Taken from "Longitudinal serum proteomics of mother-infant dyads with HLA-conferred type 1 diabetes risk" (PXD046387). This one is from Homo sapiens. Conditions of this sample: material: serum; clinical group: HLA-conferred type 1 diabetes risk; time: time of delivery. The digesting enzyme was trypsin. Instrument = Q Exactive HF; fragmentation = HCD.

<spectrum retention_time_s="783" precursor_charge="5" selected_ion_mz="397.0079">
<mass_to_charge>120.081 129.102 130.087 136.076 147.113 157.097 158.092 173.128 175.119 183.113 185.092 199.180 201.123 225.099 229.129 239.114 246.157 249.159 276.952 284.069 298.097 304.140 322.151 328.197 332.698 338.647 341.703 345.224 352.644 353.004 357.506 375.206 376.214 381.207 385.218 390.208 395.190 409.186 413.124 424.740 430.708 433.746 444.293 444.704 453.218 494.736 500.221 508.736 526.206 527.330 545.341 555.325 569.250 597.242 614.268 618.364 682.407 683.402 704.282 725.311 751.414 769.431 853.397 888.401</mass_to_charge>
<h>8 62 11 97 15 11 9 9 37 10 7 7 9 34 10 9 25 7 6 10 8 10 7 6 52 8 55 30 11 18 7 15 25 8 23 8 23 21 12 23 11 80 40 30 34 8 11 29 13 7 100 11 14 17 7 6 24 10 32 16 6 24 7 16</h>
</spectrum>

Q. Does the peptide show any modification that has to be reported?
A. Yes. Modification(s): carbamidomethylation on C4.

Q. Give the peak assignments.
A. y1 (175.12), y2 (246.16), y3 (345.22), y4 (444.29), y5 (545.34), y6²⁺ (341.70), y7 (769.43), y7²⁺ (385.22), y8²⁺ (433.75), b5 (704.28), b5²⁺ (352.64), b6²⁺ (409.19), b7 (888.40), b7²⁺ (444.70), b8²⁺ (508.74), y1-NH3 (158.09), y2-NH3 (229.13), y3-NH3 (328.20), y5-H2O (527.33), y6-H2O²⁺ (332.70), y7-H2O (751.41), y7-H2O²⁺ (376.21), y8-H2O²⁺ (424.74), b8-NH3²⁺ (500.22), internal PS-CO (157.10), internal TV-CO (173.13), internal TV-H2O (183.11), internal PS (185.09), internal TV (201.12), internal SH (225.10), internal HT (239.11), internal C(+57.02)H (298.10), internal PSH-H2O (304.14), internal PSH (322.15), internal DC(+57.02)H (413.12), internal DC(+57.02)HL (526.21), imm. Y (136.08)

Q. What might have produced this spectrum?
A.
* YKDC(+57.02)HLAQVPSHTVVAR: secure

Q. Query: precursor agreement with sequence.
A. +1.6 ppm, based on a calculated m/z of 397.0073.